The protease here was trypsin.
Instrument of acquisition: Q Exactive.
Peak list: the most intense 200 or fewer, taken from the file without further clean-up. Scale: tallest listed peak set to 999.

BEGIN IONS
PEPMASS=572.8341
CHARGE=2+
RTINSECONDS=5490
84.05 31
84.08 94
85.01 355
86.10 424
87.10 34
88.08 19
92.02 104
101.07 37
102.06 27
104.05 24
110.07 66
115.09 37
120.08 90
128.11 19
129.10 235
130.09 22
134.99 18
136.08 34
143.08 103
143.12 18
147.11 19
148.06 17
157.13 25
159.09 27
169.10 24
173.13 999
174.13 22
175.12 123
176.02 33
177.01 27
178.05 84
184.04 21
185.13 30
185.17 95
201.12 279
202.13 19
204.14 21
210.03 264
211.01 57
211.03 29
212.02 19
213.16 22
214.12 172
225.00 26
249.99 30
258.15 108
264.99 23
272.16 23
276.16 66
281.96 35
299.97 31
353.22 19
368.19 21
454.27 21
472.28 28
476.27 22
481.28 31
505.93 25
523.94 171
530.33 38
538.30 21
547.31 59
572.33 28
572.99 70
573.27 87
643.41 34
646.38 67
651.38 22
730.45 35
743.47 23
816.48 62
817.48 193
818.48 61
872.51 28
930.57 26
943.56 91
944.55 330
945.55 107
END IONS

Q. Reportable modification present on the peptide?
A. No, none to report.

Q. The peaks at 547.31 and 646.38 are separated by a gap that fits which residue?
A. The interval measures 99.07 and matches valine (V), residue mass 99.07.

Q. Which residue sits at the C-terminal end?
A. Glutamate, i.e. E.

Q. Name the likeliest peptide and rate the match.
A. TVGAGIVASIKE [high, 99%]

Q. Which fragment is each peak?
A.
84.05	imm(E-H2O)
84.08	imm(K-NH3)
86.10	imm(L/I)
87.10	imm(L/I) 13C
102.06	imm(E)
148.06	y1
173.13	a2
174.13	a2 13C
185.17	internal IV-CO
201.12	b2
202.13	b2 13C
213.16	internal IV
258.15	b3
272.16	internal ASI
276.16	y2
368.19	b5-H2O
476.27	y4
481.28	b6-H2O
547.31	y5
646.38	y6
651.38	b8-H2O
816.48	y8
944.55	y10
945.55	y10 13C
Likely co-fragmented peptide: AAALSSIIEIR (2+, m/z 572.34): b2 143.08, y1 175.12, b3 214.12, y4 530.33, y5 643.41, y6 730.45, y7 817.48